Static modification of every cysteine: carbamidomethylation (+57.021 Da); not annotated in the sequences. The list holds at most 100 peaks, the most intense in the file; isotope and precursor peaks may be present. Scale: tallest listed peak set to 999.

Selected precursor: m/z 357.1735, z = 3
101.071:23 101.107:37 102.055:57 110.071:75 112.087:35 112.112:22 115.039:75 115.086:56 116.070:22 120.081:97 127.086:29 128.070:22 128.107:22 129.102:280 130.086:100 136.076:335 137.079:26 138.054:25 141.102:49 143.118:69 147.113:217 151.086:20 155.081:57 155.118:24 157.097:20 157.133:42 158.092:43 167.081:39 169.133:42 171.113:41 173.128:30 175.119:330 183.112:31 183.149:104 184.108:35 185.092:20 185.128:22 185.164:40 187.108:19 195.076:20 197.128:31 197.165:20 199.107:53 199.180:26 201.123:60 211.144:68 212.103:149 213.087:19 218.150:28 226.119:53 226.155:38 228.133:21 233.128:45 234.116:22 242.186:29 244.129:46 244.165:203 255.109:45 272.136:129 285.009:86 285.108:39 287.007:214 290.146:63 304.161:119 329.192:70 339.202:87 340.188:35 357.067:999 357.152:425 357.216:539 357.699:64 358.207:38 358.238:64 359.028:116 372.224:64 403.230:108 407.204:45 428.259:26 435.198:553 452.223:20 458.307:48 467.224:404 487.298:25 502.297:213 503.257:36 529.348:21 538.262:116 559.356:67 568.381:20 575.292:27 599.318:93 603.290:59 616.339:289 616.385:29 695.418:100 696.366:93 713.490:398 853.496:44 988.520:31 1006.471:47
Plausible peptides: {"DRYPAYER": "almost certain, 99%"}
Mods: none; Elemental formula: C47H68N14O15; Theoretical neutral mass: 1068.4989 Da; Intensity explained: 24%; Cleavages seen: 6 of 7; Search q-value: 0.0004
Annotated peaks:
ion	m/z
y1	175.119
y2	304.161
y3	467.224
y3(2+)	234.116
y4	538.262
b2	272.136
b3	435.198
b5	603.290
y1-NH3	158.092
b2-NH3	255.109
a3	407.204
a5	575.292
imm E	102.055
imm R-NH3	112.087
imm Y	136.076
imm Y+i	137.079

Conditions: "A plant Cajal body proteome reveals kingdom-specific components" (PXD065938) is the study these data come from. The material is from Nicotiana benthamiana. Sample conditions: material: leaf nuclear fractions and isolated Cajal bodies; extract: fluorescence-activated sorted nuclei and particles, crosslink reversed; method: label-free, Orbitrap Exploris 480, top20 HCD; pooled peak list. Digestion was done with trypsin. Fragment m/z values are singly charged equivalents where a charge could be assigned, and as recorded otherwise.